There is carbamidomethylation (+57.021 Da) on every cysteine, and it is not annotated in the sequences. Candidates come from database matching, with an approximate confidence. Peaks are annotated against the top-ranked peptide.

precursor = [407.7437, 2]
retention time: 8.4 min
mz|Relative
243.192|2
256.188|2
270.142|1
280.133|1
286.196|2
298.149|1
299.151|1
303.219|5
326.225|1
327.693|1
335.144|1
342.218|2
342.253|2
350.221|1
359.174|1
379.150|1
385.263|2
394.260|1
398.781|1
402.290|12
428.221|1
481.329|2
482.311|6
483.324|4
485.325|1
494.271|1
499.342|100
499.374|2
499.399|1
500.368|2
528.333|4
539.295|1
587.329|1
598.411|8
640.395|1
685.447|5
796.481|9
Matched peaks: 303.22 -> y2 +KR, 402.29 -> y3 +V, 499.34 -> y4 +P, 598.41 -> y5 +V, 685.45 -> y6 +S, 286.20 -> y2-NH3, 385.26 -> y3-NH3, 481.33 -> y4-H2O, 482.31 -> y4-NH3, 298.15 -> b3-H2O, 494.27 -> b5-H2O
Call: ESVPVKR
Confidence in the match: very strong, 99%
Modifications: none
Monoisotopic mass: 813.4709 Da
Mass error: +2.4 ppm
Share of listed intensity explained: 75%
Bond coverage: 5 of 6
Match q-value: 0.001
Observed mass: 813.473 Da

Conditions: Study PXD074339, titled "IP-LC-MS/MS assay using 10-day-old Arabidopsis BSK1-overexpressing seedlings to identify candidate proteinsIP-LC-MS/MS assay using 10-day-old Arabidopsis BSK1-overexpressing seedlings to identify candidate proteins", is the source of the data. Material from Arabidopsis thaliana was analysed. Sample conditions: material: seedlings; time: 10 days; extract: anti-GFP immunoprecipitation. Proteins were cut into peptides with trypsin. For these measurements the instrument was timsTOF Pro and fragmentation was done by CID.